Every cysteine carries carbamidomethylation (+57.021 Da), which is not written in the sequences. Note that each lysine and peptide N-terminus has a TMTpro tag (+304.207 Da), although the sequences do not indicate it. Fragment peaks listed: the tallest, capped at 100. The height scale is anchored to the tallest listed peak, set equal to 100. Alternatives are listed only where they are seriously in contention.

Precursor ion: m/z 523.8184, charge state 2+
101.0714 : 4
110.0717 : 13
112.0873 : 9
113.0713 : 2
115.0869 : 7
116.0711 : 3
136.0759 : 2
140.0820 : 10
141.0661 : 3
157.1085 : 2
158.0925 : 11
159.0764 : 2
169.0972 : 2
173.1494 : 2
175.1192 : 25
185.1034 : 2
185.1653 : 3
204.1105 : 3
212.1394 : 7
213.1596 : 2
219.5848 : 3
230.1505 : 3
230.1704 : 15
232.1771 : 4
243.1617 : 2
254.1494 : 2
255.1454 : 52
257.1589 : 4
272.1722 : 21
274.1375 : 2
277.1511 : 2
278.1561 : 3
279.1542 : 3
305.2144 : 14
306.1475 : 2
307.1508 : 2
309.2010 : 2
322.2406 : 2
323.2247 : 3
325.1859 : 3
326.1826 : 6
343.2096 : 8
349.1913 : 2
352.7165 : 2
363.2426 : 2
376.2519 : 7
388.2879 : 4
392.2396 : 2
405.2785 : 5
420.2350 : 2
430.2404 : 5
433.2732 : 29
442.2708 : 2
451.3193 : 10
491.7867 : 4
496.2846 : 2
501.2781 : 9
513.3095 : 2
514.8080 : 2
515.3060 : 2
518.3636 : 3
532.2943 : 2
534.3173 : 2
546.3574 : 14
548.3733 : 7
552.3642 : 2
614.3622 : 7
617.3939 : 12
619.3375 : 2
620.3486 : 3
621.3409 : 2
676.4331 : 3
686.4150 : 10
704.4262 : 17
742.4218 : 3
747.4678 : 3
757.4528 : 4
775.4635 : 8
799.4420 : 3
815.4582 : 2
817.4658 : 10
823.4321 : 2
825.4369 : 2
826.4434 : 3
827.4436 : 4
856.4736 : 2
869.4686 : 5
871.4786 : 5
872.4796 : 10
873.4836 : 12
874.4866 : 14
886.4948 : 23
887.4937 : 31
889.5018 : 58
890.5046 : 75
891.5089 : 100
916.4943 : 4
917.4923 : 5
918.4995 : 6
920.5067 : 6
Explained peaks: 175.1192 = y1; 272.1722 = y2; 343.2096 = y3; 430.2404 = y4; 501.2781 = y5; 614.3622 = y6; 433.2732 = b1; 546.3574 = b2; 617.3939 = b3; 704.4262 = b4; 775.4635 = b5; 157.1085 = y1-H2O; 158.0925 = y1-NH3; 255.1454 = y2-NH3; 326.1826 = y3-NH3; 686.4150 = b4-H2O; 757.4528 = b5-H2O; 405.2785 = a1; 518.3636 = a2; 676.4331 = a4; 747.4678 = a5; 514.8080 = p-H2O++; 515.3060 = p-NH3++; 101.0714 = imm Q; 112.0873 = imm R-NH3; 305.2144 = tag ion
Leading candidate: QIASAPR
Conf.: 99%
Modified residues: only the fixed ones
Molecular formula: C39[13C]7H80N12[15N]2O13
Monoisotopic mass: 1045.6205 Da
Matched intensity: 34%
Backbone bonds with an ion: 6 of 6
Taxon: Arabidopsis thaliana
Measured neutral mass: 1045.622 Da

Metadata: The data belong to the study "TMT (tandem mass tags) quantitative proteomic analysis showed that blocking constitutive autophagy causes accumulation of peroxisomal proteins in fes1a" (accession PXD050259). Source organism: Arabidopsis thaliana. Sample details: material: seedlings; medium: MS solid medium. Proteolysis was carried out with trypsin. Instrument = Q Exactive HF; fragmentation = HCD.